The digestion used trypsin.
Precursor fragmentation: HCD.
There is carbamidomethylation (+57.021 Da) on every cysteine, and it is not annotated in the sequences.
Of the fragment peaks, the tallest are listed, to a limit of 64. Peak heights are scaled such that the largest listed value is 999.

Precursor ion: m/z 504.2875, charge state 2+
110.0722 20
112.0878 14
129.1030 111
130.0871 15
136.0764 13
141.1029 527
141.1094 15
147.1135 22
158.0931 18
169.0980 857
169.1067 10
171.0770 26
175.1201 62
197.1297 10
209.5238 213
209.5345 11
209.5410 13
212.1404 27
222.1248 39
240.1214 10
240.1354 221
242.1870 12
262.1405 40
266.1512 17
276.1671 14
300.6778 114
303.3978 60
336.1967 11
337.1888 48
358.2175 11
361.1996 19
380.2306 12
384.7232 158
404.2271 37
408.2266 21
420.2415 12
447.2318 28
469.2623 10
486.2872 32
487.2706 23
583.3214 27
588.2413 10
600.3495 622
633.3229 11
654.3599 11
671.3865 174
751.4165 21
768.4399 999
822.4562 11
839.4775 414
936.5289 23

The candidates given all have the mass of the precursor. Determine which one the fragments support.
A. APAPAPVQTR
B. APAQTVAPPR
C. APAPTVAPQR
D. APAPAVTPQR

Choice A (APAPAPVQTR).

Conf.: confident
Fragment matches:
mz,ion
175.1201,y1
276.1671,y2
404.2271,y3
600.3495,y5
300.6778,y5 2+
671.3865,y6
336.1967,y6 2+
768.4399,y7
384.7232,y7 2+
839.4775,y8
420.2415,y8 2+
936.5289,y9
169.0980,b2
240.1354,b3
337.1888,b4
408.2266,b5
158.0931,y1-NH3
583.3214,y5-NH3
654.3599,y6-NH3
751.4165,y7-NH3
822.4562,y8-NH3
222.1248,b3-H2O
487.2706,b6-H2O
141.1029,a2
212.1404,a3
380.2306,a5
197.1297,int(PV)
266.1512,int(PAP)
112.0878,R-NH3 immonium